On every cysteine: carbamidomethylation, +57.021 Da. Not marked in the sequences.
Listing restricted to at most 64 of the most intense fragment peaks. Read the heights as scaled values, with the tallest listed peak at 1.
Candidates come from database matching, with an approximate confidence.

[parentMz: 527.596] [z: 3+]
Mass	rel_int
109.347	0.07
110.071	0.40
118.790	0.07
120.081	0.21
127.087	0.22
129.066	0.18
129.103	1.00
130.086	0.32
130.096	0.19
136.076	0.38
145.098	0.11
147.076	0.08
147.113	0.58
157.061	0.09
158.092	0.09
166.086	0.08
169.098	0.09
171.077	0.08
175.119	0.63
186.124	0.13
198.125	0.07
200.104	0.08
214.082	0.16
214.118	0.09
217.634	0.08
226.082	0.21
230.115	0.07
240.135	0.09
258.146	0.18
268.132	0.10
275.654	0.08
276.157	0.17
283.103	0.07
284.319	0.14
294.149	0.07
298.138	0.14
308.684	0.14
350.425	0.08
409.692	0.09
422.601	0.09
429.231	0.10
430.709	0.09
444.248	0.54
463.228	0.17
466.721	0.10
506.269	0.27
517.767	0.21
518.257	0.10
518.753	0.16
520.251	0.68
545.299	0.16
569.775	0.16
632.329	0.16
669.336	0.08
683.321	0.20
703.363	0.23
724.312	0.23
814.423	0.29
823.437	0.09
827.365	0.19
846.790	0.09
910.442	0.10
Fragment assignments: immonium F 120.081 | y1-H2O+ 129.103 | y1-NH3+ 130.086 | y1+ 147.113 | y4-NH3++ 214.118 | y2-H2O+ 258.146 | y2+ 276.157 | b7-H2O++ 430.709 | y4+ 444.248 | b8-NH3++ 466.721 | precursor-CH4SO+++ 506.269 | b9++ 518.753 | y5+ 545.299 | y6+ 632.329 | y12++ 669.336 | y7+ 703.363 | b7-CH4SO+ 814.423
Leading candidate: DKRPFSM[+15.9949]ASTPAEK
Conf.: 0.99
Chemical formula: C67H109N19O23S | Bond coverage: 7 of 13 | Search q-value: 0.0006 | Observed mass: 1579.766 Da

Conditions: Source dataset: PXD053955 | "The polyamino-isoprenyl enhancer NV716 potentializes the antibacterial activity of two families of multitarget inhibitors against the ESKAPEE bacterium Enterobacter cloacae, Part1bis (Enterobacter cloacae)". Organism: Enterobacter cloacae. Recorded for this sample: strain: ATCC 23355; material: cell lysate; extract: streptavidin enrichment of click-labelled proteins. Protease for the digest: trypsin. The mass spectrometer was Q Exactive Plus. Processing: isotope clusters collapsed and converted to charge 1; other peaks left as measured.